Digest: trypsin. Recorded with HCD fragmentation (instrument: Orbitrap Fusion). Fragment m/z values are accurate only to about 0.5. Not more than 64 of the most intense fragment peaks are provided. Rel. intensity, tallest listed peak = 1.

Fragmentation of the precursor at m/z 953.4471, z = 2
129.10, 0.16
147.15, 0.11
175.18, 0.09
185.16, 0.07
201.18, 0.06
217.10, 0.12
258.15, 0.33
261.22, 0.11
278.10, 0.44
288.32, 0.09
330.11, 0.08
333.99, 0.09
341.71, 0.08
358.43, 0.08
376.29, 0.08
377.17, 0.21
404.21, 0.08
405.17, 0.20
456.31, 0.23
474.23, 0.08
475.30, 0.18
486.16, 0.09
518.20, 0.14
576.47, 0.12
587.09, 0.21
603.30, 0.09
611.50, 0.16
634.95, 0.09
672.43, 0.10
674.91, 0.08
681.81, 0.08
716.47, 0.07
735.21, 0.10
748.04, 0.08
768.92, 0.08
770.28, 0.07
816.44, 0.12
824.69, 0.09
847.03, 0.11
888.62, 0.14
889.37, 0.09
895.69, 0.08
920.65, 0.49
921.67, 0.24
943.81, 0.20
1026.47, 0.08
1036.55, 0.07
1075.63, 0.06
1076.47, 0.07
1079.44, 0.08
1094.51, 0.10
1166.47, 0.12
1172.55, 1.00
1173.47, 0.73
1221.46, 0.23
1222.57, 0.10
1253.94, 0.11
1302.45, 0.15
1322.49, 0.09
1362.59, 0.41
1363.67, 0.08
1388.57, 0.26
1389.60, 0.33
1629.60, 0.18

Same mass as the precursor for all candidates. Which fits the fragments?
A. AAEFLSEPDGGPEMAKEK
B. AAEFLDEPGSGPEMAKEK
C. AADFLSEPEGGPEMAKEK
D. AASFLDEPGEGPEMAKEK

Result: C, AADFLSEPEGGPEMAKEK. Matched b and y ions: 7 for A, 5 for B, 14 for C and 10 for D.

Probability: 0.99
Peak annotations: 147.15 y1, 404.21 y3, 475.30 y4, 889.37 y8, 474.23 y9++, 1075.63 y10, 1172.55 y11, 1388.57 y13, 258.15 b3, 405.17 b4, 518.20 b5, 129.10 y1-H2O, 377.17 a4, 1173.47 y11 13C